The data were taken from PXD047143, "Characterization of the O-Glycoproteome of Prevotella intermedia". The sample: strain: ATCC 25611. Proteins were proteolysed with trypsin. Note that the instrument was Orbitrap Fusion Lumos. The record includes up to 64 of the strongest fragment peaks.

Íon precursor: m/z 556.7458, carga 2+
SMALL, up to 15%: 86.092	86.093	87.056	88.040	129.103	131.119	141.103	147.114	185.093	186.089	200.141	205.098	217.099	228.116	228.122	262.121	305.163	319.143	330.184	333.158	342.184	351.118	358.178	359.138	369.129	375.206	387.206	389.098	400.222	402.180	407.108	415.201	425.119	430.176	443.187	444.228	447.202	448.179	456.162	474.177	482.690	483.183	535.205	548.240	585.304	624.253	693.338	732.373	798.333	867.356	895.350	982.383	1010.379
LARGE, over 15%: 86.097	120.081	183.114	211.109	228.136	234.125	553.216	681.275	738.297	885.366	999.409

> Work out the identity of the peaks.
86.097 immonium L/I, 87.056 immonium N, 120.081 immonium F, 129.103 y(1)-H2O+, 147.114 y(1)+, 185.093 internal PS, 186.089 internal GGA, 200.141 a(2)+, 205.098 internal FG, 211.109 b(2)-NH3+, 228.136 b(2)+, 234.125 internal NF-CO, 262.121 internal NF, 319.143 internal NFG, 333.158 internal FGGA, 351.118 y(2)-H2O+, 358.178 b(3)-NH3+, 369.129 y(2)+, 375.206 b(3)+, 389.098 internal PSC[Cysteinyl]-H2O, 407.108 internal PSC[Cysteinyl], 415.201 b(4)-NH3+, 443.187 y(8)++, 456.162 y(3)+, 535.205 y(4)-H2O+, 548.240 p-NH3++, 553.216 y(4)+, 624.253 y(5)+, 681.275 y(6)+, 738.297 y(7)+, 867.356 y(8)-H2O+, 885.366 y(8)+, 982.383 y(9)-NH3+, 999.409 y(9)+

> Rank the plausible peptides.
INFGGAPSC[Cysteinyl]K, 90%

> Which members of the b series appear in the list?
b2 and b3.

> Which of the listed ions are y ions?
y1, y2, y3, y4, y5, y6, y7, y8 and y9.